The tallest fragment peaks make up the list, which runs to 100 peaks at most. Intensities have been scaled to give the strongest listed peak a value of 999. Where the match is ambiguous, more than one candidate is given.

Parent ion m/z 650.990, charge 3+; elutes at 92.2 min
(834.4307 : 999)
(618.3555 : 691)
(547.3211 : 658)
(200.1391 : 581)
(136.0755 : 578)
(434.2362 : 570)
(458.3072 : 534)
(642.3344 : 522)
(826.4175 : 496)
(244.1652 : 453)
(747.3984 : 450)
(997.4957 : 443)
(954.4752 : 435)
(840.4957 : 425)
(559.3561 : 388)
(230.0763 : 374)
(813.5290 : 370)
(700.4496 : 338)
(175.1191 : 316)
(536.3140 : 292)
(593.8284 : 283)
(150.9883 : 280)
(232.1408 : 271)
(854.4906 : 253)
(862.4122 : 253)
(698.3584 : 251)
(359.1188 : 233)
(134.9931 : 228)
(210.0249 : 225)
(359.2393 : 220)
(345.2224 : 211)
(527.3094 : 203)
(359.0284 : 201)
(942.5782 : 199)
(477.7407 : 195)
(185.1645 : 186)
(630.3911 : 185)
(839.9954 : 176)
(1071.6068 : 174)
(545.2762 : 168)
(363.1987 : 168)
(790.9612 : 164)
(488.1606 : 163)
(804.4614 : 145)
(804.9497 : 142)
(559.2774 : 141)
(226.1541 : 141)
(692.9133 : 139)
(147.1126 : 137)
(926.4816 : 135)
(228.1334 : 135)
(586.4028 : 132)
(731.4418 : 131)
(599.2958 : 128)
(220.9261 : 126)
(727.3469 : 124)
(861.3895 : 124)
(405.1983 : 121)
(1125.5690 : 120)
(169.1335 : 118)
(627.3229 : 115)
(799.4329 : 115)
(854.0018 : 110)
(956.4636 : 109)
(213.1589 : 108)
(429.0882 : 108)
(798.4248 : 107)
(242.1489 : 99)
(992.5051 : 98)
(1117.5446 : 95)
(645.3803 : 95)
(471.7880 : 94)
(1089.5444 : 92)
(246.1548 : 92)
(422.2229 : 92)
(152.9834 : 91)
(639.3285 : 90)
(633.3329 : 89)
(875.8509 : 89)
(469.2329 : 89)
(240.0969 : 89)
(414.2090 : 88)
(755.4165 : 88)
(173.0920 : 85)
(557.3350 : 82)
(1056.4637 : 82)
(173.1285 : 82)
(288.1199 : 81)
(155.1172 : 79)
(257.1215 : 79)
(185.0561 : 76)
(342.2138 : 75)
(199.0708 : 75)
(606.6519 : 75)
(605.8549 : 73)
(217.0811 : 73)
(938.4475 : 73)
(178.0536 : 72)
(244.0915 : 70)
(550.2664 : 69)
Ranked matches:
* NLNREAQQYSEALASTR 0.99
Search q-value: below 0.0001
Protein match: Golgi-associated plant pathogenesis-related protein 1 (GLIPR2, Q9H4G4)
Protein positions: 34-50
Species: Homo sapiens
Precursor neutral mass: 1949.948 Da
Residues whose order the peaks leave open: N1-L2, N3-R4, S15-T16
Interpreted peaks: 136.0755 (immonium Y); 175.1191 (y1); 200.1391 (a2); 228.1334 (b2); 288.1199 (SEA internal); 363.1987 (y3); 405.1983 (b7-NH3++); 434.2362 (y4); 469.2329 (b8-NH3++); 477.7407 (b8++); 547.3211 (y5); 550.2664 (b9-H2O++); 559.2774 (b9++); 618.3555 (y6); 627.3229 (b5); 698.3584 (b6); 727.3469 (y13++); 747.3984 (y7); 798.4248 (a7); 826.4175 (b7); 834.4307 (y8); 862.4122 (y15++); 926.4816 (a8); 954.4752 (b8); 997.4957 (y9); 1089.5444 (a9); 1117.5446 (b9)
Probable second peptide in the scan: NDEELNKLLGR/2 at m/z 650.85, with 230.0763 (b2); 232.1408 (y2); 345.2224 (y3); 359.1188 (b3); 458.3072 (y4); 488.1606 (b4); 586.4028 (y5); 700.4496 (y6); 813.5290 (y7); 942.5782 (y8); 956.4636 (b8)

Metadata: The study covers Homo sapiens and Mus musculus. Protein digestion was performed with trypsin. What were the spectra measured on? Q Exactive.